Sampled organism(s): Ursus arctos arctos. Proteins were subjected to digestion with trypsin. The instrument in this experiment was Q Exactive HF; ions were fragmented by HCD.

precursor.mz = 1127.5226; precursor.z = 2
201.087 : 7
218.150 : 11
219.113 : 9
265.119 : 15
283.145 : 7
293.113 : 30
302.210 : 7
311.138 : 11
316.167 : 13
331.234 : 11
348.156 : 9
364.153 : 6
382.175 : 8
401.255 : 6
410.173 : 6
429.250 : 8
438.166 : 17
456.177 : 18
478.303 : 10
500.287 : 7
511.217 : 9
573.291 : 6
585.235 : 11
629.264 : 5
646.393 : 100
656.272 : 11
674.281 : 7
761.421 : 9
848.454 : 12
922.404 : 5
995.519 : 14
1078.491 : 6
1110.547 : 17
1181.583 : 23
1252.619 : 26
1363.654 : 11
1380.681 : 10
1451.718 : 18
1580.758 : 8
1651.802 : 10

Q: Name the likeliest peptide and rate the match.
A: EYYFAEAQAADFSDPAFIAK, probability 99%

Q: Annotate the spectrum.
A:
201.087	int(AE)
218.150	y2
219.113	int(FA)
265.119	a2
283.145	int(YF-28)
293.113	b2
311.138	int(YF)
316.167	int(PAF)
331.234	y3
348.156	int(FAE)
382.175	int(YFA)
429.250	int(PAFI)
438.166	b3-18
456.177	b3
478.303	y4
500.287	int(PAFIA)
511.217	int(YFAE)
585.235	b4-18
646.393	y6
656.272	b5-18
674.281	b5
761.421	y7
848.454	y8
995.519	y9
1110.547	y10
1181.583	y11
1252.619	y12
1363.654	y13-17
1380.681	y13
1451.718	y14
1580.758	y15
1651.802	y16

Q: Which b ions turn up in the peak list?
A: b2, b3 and b5.

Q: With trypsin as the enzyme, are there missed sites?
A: It has none.

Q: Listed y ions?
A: y2, y3, y4, y6, y7, y8, y9, y10, y11, y12, y13, y14, y15 and y16.